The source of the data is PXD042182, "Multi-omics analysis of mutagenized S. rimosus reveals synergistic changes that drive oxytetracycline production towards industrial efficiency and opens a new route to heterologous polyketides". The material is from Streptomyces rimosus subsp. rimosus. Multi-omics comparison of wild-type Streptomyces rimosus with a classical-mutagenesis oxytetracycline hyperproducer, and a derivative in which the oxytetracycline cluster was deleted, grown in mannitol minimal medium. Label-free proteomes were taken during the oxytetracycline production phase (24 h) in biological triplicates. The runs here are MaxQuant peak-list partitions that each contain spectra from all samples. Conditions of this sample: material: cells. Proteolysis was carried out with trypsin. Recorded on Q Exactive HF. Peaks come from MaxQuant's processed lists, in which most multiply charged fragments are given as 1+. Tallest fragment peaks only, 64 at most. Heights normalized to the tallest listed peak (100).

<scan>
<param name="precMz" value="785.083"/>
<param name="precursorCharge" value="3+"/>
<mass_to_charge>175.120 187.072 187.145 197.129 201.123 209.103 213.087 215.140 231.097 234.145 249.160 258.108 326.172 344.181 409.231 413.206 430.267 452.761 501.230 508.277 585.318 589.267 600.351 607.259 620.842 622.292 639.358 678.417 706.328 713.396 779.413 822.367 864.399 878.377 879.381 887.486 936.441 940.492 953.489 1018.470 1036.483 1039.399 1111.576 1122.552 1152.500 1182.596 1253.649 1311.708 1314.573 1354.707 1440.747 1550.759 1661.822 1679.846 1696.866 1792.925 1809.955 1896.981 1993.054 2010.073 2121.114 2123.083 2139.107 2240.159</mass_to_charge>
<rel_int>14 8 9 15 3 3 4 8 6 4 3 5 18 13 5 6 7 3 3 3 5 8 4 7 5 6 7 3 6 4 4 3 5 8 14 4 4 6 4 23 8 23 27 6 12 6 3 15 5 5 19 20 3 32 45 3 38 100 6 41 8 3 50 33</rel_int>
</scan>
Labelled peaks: 1896.981 y17, 2139.107 y19, 1696.866 y15, 2010.073 y18, 1809.955 y16, 2240.159 y20, 1679.846 y15-NH3, 1111.576 y20-H2O²⁺, 1440.747 y13, 326.172 b3-H2O, 197.129 b2-H2O, 1311.708 y12, 175.120 y1, 344.181 b3, 187.145 a2, 2121.114 y19-H2O, 215.140 b2, 1993.054 y18-NH3, 231.097 int TE, 409.231 y3, 620.842 y11²⁺, 585.318 y10²⁺, 258.108 int QE, 213.087 int TE-H2O, 779.413 precursor-NH3³⁺, 887.486 y7-NH3, 452.761 y7²⁺, 201.123 int LS, 678.417 y5, 1792.925 y16-NH3
Proposed sequence: ITELSIQQEAAAGHPELRPHR
Confidence: very strong
Alternative assignments: none close
Mods: none | Chemical formula: C101H165N33O32 | Theoretical neutral mass: 2352.2298 Da | Share of listed intensity explained: 69% | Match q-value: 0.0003 | Residues whose order the peaks leave open: A12-H14, P15-E16, L17-R18, P19-H20